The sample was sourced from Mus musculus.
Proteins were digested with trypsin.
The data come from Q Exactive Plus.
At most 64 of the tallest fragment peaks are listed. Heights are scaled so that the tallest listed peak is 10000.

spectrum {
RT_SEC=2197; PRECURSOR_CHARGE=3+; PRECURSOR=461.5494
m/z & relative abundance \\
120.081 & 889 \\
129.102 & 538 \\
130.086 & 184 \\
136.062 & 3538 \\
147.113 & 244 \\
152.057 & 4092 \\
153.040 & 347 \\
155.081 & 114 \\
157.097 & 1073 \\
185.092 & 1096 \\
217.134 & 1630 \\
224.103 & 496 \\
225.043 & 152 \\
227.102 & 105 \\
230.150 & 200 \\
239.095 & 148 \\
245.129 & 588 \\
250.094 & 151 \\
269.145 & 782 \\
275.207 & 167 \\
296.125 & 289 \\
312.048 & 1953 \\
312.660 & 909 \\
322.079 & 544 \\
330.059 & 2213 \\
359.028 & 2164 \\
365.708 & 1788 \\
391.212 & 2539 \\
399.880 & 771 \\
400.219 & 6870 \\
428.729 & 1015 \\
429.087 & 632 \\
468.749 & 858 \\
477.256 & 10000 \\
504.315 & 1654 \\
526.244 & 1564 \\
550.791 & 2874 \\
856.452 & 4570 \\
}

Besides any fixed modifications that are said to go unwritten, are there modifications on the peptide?
Yes, it bears phosphorylation on S6.

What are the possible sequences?
SPFPGS[Phospho]PEQTKK
Confidence in the match: firm

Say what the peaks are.
120.081: imm F
129.102: y_1-H2O
130.086: y_1-NH3
147.113: y_1
155.081: int(PG)
157.097: a_2
185.092: b_2
217.134: int(PF-CO)
227.102: int(PE)
230.150: int(TK)
245.129: int(PF)
275.207: y_2
322.079: int(PGS[Phospho])
365.708: y_6²⁺
400.219: y_7-H3PO4²⁺
428.729: y_8-H3PO4²⁺
477.256: y_9-H3PO4²⁺
504.315: y_4
526.244: y_9²⁺
550.791: y_10-H3PO4²⁺
856.452: y_8-H3PO4

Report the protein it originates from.
tRNA (guanine-N(7)-)-methyltransferase non-catalytic subunit WDR4 (Wdr4, Q9EP82), residues 392 to 403.

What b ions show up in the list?
b2.